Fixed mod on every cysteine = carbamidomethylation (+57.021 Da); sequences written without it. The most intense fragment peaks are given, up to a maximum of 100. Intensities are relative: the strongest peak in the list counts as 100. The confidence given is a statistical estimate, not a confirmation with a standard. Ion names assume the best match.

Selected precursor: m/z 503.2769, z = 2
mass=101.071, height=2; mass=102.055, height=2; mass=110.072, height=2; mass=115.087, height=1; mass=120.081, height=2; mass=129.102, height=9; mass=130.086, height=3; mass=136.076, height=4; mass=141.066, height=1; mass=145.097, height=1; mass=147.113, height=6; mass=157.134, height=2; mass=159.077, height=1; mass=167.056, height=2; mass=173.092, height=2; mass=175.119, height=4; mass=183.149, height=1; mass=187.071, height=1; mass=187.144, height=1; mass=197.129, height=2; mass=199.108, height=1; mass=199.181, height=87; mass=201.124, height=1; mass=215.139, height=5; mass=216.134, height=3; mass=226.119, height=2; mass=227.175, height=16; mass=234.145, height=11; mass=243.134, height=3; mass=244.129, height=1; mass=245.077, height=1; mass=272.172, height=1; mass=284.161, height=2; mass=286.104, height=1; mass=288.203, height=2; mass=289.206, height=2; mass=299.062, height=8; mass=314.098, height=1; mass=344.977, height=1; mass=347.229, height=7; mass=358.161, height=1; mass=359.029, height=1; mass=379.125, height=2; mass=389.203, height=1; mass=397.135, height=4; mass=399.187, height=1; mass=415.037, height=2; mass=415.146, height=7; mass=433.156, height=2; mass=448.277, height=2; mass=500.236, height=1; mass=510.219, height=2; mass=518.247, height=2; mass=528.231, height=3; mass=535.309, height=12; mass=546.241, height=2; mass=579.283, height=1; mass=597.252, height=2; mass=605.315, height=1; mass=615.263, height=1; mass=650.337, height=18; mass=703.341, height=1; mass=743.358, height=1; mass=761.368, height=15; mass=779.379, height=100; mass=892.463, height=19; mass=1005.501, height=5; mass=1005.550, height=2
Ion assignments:
147.113 y(1)+
234.145 y(2)+
347.229 y(3)+
448.277 y(4)+
535.309 y(5)+
650.337 y(6)+
779.379 y(7)+
892.463 y(8)+
227.175 b(2)+
129.102 y(1)-H2O+
130.086 y(1)-NH3+
216.134 y(2)-H2O+
761.368 y(7)-H2O+
199.181 a(2)+
1005.550 prec+
187.144 internal-TL-CO
197.129 internal-TL-H2O
201.124 internal-LS
215.139 internal-TL
243.134 internal-IE
245.077 internal-ED
358.161 internal-IED
389.203 internal-STLS
433.156 internal-EDST
102.055 immonium E
Matches:
#1 LIEDSTLSK | 99%
PTMs: none
Calculated monoisotopic mass: 1004.5390 Da
Mass error: +0.3 ppm
Intensity explained: 78%
Bond coverage: 8 of 8
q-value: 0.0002
Protein match: Ubiquitin carboxyl-terminal hydrolase 24 (USP24, Q9UPU5)
Protein's organism: Homo sapiens
Residues whose order the peaks leave open: none

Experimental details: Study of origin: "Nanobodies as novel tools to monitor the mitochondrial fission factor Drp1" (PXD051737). This sample is of Homo sapiens origin. Nanotrap immunoprecipitation from Triton lysates, short SDS-PAGE, Coomassie, in-gel tryptic digestion; Easy-nLC 1200 C18 60 min gradient, Q Exactive HF positive mode top-7 HCD DDA; MaxQuant label-free quantification. Sample conditions: strain: HEK293; material: cell lysate pull-down (bound fraction); extract: nanotrap immunoprecipitation. The protease here was trypsin. The instrument in this experiment was Q Exactive HF. Note that fragments of known charge are reported as if singly charged.